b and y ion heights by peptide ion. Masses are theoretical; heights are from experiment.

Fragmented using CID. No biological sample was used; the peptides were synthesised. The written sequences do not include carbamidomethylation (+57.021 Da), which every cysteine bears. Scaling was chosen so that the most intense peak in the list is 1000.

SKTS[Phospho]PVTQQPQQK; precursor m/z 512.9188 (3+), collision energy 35
147.113 10 y1
216.134 20 b2
250.645 140 y4²⁺
275.171 40 y2
291.120 60 b5²⁺
314.674 50 y5²⁺
317.182 10 b3
340.654 70 b6²⁺
378.704 120 y6²⁺
391.178 250 b7²⁺
403.230 20 y3
429.227 300 y7²⁺
455.208 130 b8²⁺
478.762 20 y8²⁺
484.180 80 b4
500.283 1000 y4
519.237 30 b9²⁺
527.288 30 y9²⁺
567.763 10 b10²⁺
581.233 30 b5
610.787 60 y10²⁺
628.341 290 y5
631.792 80 b11²⁺
680.302 170 b6
695.822 270 b12²⁺
756.400 150 y6
781.349 60 b7
857.448 90 y7
909.408 30 b8
1037.466 50 b9

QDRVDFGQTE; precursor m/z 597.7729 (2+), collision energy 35
244.093 17 b2
249.108 569 y2
377.167 52 y3
400.194 69 b3
409.693 34 b7²⁺
434.188 103 y4
473.723 259 b8²⁺
476.230 52 y8²⁺
499.262 241 b4
524.246 965 b9²⁺
533.744 190 y9²⁺
581.257 500 y5
614.289 310 b5
696.284 138 y6
761.358 396 b6
795.352 86 y7
818.379 172 b7
946.438 1000 b8
951.453 34 y8
1047.485 138 b9
1066.480 69 y9

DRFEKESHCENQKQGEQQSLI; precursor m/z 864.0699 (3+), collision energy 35
460.277 33 y4
515.241 233 b8²⁺
515.780 33 y9²⁺
548.246 100 b4
588.335 33 y5
595.256 167 b9²⁺
659.778 433 b10²⁺
676.341 133 b5
717.378 467 y6
774.399 367 y7
781.367 733 y13²⁺
805.384 1000 b6
844.876 666 b13²⁺
849.897 100 y14²⁺
892.416 100 b7
893.413 233 y15²⁺
902.458 67 y8
908.905 200 b14²⁺
937.416 100 b15²⁺
957.934 67 y16²⁺
1001.937 500 b16²⁺
1021.982 67 y17²⁺
1029.475 167 b8
1030.553 200 y9
1065.967 600 b17²⁺
1129.996 333 b18²⁺
1158.611 33 y10
1160.037 67 y19²⁺
1173.512 167 b19²⁺
1230.054 67 b20²⁺
1272.654 100 y11
1401.697 67 y12
1561.728 67 y13

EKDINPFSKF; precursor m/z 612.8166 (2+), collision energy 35
258.145 50 b2
294.181 90 y2
313.171 10 y5²⁺
373.172 80 b3
381.213 120 y3
422.714 20 b7²⁺
426.734 20 y7²⁺
466.230 30 b8²⁺
484.248 70 y8²⁺
486.256 70 b4
528.282 50 y4
530.277 1000 b9²⁺
548.295 260 y9²⁺
600.299 130 b5
625.334 470 y5
739.377 340 y6
844.420 70 b7
852.461 150 y7
931.452 130 b8
967.488 330 y8
1059.547 90 b9

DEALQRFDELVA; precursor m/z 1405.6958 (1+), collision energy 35
713.358 40 b6
849.446 20 y7
860.426 200 b7
975.453 620 b8
977.505 20 y8
1090.589 30 y9
1104.496 220 b9
1161.626 430 y10
1217.580 70 b10
1290.669 1000 y11
1316.648 180 b11

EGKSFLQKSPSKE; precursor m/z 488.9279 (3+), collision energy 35
148.060 182 y1
201.603 91 b4²⁺
230.624 91 y4²⁺
274.140 455 y5²⁺
338.187 273 y6²⁺
363.187 91 y3
402.198 182 b4
458.759 182 y8²⁺
459.756 636 b8²⁺
460.240 1000 y4
532.293 273 y9²⁺
547.272 909 y5
575.809 727 y10²⁺
595.314 91 b11²⁺
639.856 182 y11²⁺
659.362 818 b12²⁺
668.367 182 y12²⁺
675.367 545 y6

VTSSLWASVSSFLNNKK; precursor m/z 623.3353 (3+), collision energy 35
201.123 30 b2
488.271 20 b5
597.828 30 y11²⁺
690.867 160 y12²⁺
747.409 50 y13²⁺
790.925 80 y14²⁺
834.441 1000 y15²⁺
884.965 180 y16²⁺

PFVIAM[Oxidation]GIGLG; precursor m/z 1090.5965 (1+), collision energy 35
344.197 20 b3
457.281 40 b4
528.318 40 b5
563.286 40 y6
634.323 50 y7
675.353 100 b6
732.375 150 b7
747.407 20 y8
845.459 530 b8
846.475 40 y9
902.480 310 b9
1015.565 1000 b10

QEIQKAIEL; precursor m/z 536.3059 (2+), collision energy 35
258.108 143 b2
261.145 428 y2
371.193 357 b3
374.229 143 y3
406.237 143 b7²⁺
407.755 214 y7²⁺
445.266 214 y4
470.759 1000 b8²⁺
499.251 143 b4
573.361 428 y5
698.383 71 b6
701.419 214 y6
811.467 714 b7
814.503 357 y7

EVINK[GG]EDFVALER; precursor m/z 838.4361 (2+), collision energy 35
304.162 180 y2
342.202 20 b3
417.246 350 y3
456.245 20 b4
488.283 940 y4
489.748 140 y8²⁺
587.351 390 y5
610.817 210 y9²⁺
667.839 960 y10²⁺
698.383 110 b5
724.381 1000 y11²⁺
734.420 510 y6
773.915 80 y12²⁺
827.426 30 b6
849.446 550 y7
942.453 120 b7
978.489 1000 y8
1089.521 60 b8
1188.589 180 b9
1220.627 280 y9
1259.627 100 b10
1334.670 230 y10
1372.711 90 b11
1447.754 40 y11
1501.753 70 b12

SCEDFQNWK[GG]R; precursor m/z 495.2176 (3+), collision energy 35
175.119 90 y1
248.070 330 b2
302.172 60 y3²⁺
359.193 170 y4²⁺
377.113 90 b3
417.257 590 y2
423.222 30 y5²⁺
554.270 300 y7²⁺
603.336 320 y3
618.791 1000 y8²⁺
639.208 160 b5
655.267 30 b9²⁺
698.807 110 y9²⁺
717.379 460 y4
767.266 80 b6
845.438 20 y5
881.309 60 b7